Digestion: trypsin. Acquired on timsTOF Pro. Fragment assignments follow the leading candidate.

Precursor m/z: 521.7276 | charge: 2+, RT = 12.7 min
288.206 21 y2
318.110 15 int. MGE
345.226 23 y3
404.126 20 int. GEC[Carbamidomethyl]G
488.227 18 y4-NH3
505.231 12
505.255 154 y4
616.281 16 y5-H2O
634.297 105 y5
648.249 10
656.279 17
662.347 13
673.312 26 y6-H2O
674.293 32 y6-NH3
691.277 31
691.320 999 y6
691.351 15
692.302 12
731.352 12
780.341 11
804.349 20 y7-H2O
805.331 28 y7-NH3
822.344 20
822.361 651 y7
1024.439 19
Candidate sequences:
- GYMGEC[Carbamidomethyl]GIR - almost certain, 99%
PTMs: carbamidomethylation on C6
Bond coverage: 6 of 8
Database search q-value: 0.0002
Observed mass: 1041.441 Da
Residues whose order the peaks leave open: G1-Y2, I8-R9